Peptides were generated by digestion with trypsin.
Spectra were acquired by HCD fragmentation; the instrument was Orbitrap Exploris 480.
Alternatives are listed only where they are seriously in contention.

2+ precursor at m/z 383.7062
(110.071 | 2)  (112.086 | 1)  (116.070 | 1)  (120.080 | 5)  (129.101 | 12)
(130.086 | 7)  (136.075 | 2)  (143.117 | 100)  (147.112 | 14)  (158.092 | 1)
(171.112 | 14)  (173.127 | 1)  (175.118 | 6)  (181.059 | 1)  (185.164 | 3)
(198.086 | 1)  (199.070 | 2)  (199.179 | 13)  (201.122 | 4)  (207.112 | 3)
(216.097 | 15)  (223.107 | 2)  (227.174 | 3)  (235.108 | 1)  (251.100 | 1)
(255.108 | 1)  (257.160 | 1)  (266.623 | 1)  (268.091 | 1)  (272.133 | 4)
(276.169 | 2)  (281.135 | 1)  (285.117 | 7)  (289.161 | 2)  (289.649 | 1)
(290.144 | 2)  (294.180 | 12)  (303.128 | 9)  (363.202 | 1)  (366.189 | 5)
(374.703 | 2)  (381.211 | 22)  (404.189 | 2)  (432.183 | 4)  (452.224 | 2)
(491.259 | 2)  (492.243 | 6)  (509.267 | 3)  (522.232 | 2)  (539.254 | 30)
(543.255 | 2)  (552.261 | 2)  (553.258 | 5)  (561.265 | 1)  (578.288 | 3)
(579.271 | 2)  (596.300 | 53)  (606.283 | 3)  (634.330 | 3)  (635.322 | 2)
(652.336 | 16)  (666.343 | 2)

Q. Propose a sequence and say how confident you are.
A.
* GLSQSFK [firm]

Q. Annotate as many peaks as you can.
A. 120.080 -> immonium F, 129.101 -> y1-H2O, 130.086 -> y1-NH3, 143.117 -> a2, 147.112 -> y1, 171.112 -> b2, 173.127 -> internal-LS-CO, 198.086 -> internal-SQ-H2O, 201.122 -> internal-LS, 207.112 -> internal-SF-CO, 216.097 -> internal-SQ, 235.108 -> internal-SF, 276.169 -> y2-H2O, 285.117 -> internal-SQS-H2O, 289.649 -> y5-H2O(2+), 290.144 -> y5-NH3(2+), 294.180 -> y2, 303.128 -> internal-SQS, 363.202 -> y3-H2O, 374.703 -> precursor-H2O(2+), 381.211 -> y3, 491.259 -> y4-H2O, 492.243 -> y4-NH3, 509.267 -> y4, 578.288 -> y5-H2O, 579.271 -> y5-NH3, 596.300 -> y5

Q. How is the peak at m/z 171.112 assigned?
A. The peak at m/z 171.112 is assigned to b2, which represents the first 2 residues (GL), charge 1+.

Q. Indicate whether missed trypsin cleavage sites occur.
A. None.